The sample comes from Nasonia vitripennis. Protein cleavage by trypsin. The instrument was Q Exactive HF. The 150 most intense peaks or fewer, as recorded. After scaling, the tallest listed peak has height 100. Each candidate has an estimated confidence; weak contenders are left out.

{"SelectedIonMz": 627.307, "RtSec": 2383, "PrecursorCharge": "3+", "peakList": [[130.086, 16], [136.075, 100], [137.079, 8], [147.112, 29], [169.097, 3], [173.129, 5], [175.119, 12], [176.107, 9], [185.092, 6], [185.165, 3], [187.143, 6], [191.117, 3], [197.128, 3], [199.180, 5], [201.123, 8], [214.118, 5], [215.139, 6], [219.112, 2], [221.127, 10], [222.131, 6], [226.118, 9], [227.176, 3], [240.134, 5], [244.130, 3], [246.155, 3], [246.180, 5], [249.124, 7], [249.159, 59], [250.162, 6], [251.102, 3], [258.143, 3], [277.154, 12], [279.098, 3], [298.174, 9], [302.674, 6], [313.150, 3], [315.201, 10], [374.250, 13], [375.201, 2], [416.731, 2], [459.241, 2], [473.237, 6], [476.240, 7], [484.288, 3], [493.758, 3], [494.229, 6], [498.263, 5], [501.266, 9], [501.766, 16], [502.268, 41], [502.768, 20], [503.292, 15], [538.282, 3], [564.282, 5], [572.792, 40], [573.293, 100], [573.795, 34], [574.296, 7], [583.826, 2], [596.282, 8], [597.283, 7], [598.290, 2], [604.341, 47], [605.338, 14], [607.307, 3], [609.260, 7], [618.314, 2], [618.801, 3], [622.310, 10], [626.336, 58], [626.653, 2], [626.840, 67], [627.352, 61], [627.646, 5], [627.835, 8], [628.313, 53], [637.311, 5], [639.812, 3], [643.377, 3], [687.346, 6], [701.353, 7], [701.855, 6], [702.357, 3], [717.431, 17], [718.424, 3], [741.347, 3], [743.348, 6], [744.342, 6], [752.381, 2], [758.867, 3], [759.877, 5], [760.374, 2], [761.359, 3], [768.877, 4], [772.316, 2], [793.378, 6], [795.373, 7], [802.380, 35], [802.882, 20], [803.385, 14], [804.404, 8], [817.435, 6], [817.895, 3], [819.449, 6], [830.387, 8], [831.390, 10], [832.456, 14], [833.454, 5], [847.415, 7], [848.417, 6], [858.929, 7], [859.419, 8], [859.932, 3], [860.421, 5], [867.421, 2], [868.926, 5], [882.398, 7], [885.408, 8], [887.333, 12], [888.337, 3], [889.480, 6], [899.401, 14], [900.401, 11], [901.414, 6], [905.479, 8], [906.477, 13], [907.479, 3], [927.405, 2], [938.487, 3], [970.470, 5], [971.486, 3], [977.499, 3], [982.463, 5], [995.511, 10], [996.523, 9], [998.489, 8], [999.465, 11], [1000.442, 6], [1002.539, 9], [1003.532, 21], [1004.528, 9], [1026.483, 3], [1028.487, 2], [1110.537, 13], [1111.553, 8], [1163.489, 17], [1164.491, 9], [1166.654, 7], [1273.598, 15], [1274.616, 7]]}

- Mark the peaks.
  * 136.08 = imm(Y)
* 249.16 = a2+
* 604.34 = y5+
* 802.38 = y13++
* 147.11 = y1+
* 802.88 = y13++ iso1
* 1163.49 = b9+
* 717.43 = y6+
* 130.09 = y1-NH3+
* 1273.60 = y10+
* 503.29 = y4+
* 832.46 = y7+
* 803.39 = y13++ iso2
* 374.25 = y3+
* 1110.54 = y9+
* 277.15 = b2+
* 995.51 = y8+
* 1164.49 = b9+ iso1
* 996.52 = y8+ iso1
* 201.12 = int(LS)
* 137.08 = imm(Y) iso1
* 885.41 = b7+
* 858.93 = y14++
* 701.35 = y11++
* 187.14 = int(IT-CO)
* 250.16 = a2+ iso1
* 701.86 = y11++ iso1
* 215.14 = int(IT)
* 302.67 = y5++
* 793.38 = y13-H2O++
* 637.31 = y10++
* 833.45 = y7+ iso1
* 498.26 = y8++
* 173.13 = int(LS-CO)
* 251.10 = int(YD-CO)
* 244.13 = int(DK)
* 607.31 = b5+
* 279.10 = int(YD)
* 197.13 = int(IT-H2O)
* 702.36 = y11++ iso2
* 758.87 = y12++
* 977.50 = y8-H2O+
* 416.73 = y7++

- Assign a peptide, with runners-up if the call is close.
  1. YLSDKYDYDITEARK (prob. 99%)

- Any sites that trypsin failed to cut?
  The peptide has 2, after K5 and R14.

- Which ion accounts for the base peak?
  m/z 136.075: imm(Y), the immonium ion of tyrosine.

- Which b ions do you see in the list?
  b2, b5, b7 and b9.